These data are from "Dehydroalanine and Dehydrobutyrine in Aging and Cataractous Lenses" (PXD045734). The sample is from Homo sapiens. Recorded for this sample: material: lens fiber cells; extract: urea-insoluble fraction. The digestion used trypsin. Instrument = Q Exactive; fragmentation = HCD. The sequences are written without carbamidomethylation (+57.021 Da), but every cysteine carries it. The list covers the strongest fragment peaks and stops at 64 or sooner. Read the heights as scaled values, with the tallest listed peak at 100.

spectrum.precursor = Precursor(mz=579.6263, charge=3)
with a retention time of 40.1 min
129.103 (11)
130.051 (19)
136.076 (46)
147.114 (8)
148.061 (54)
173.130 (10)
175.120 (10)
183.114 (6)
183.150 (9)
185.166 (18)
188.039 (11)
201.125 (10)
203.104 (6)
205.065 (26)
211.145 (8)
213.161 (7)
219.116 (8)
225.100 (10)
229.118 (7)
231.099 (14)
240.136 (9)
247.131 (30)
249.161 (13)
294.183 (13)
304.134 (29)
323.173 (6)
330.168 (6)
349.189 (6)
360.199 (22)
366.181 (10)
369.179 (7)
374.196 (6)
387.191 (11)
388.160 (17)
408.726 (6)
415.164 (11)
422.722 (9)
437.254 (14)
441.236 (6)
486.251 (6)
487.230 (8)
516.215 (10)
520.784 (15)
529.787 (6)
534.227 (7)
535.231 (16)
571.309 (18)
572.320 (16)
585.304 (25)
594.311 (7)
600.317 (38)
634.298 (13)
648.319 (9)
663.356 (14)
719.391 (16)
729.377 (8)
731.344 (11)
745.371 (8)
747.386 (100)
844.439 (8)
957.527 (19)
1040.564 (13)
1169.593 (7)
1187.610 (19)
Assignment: IVSHYFPLTEVGM(ox)VE (high)
Modified residues: oxidation on M13 | Formula: C80H121N17O24S | Calculated mass: 1735.8491 Da | Share of listed intensity explained: 72% | Protein: Gap junction alpha-8 protein (GJA8, P48165) | Precursor neutral mass: 1735.857 Da | Order not shown by the fragments: I1-V2, S3-H4, V11-M13
Labelled peaks: 130.051 (y1-H2O), 136.076 (Y immonium), 148.061 (y1), 183.150 (internal-PL-CO), 185.166 (a2), 203.104 (internal-TE-CO), 205.065 (internal-GM(ox)), 211.145 (internal-PL), 213.161 (b2), 225.100 (internal-SH), 229.118 (y2-H2O), 231.099 (internal-TE), 247.131 (y2), 304.134 (internal-VGM(ox)), 330.168 (y3-CH4SO), 374.196 (b6(2+)), 387.191 (y4-CH4SO), 388.160 (internal-SHY), 422.722 (b7(2+)), 437.254 (b4), 441.236 (internal-PLTE), 487.230 (internal-VSHY), 520.784 (b9-H2O(2+)), 529.787 (b9(2+)), 535.231 (internal-SHYF), 572.320 (a5), 585.304 (b10-H2O(2+)), 594.311 (b10(2+)), 600.317 (b5), 663.356 (b12-H2O(2+)), 719.391 (a6), 729.377 (b6-H2O), 747.386 (b6), 844.439 (b7), 957.527 (b8), 1040.564 (b9-H2O), 1187.610 (b10)